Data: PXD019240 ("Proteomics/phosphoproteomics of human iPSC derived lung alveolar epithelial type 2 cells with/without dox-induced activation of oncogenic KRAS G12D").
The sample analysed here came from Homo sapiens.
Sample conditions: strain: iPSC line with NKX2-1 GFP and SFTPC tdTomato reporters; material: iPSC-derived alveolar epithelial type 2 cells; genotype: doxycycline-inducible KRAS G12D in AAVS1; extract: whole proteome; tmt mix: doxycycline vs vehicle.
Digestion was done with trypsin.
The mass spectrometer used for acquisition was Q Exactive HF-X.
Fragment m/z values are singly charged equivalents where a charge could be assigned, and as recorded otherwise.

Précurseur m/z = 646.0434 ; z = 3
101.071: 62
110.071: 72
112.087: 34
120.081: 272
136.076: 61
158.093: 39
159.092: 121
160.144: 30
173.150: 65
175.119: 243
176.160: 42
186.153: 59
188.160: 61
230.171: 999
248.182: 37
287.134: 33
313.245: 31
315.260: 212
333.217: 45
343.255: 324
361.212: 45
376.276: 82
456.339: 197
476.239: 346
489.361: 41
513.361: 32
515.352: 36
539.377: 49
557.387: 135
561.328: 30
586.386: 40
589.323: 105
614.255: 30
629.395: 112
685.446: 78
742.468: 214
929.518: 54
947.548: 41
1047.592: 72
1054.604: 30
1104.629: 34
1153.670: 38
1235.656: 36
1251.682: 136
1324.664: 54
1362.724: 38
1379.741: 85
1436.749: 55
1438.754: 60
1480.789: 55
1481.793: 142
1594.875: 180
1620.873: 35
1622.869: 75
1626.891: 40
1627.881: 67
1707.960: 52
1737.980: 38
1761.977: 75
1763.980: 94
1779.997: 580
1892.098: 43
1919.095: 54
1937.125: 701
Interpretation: [+229.1629]-LLTQGFTNWNK[+229.1629]R
Confidence: 0.99
PTMs: a TMT 6/10/11-plex tag on the N-terminus and a TMT 6/10/11-plex tag on K11; Formula: C83[13C]8H144N22[15N]2O22; Calculated mass: 1935.1096 Da; Precursor error: -0.6 ppm; Protein match: SWI/SNF-related matrix-associated actin-dependent regulator of chromatin subfamily A member 5 (SMARCA5, O60264); Organism: Homo sapiens; Measured neutral mass: 1935.108 Da; Residues the ladder does not order: T7-N8, W9-K11
Matched peaks:
101.071 immonium Q
112.087 immonium R-NH3
120.081 immonium F
158.093 y1-NH3
159.092 immonium W
175.119 y1
230.171 cleaved tag
287.134 TQG internal
315.260 a1
343.255 b1
456.339 b2
515.352 y2-NH3
539.377 b3-H2O
557.387 b3
589.323 y7-NH3++
629.395 y3-NH3
685.446 b4
742.468 b5
929.518 y5-NH3
1047.592 y6
1104.629 b8
1251.682 y8
1362.724 y9-NH3
1379.741 y9
1480.789 y10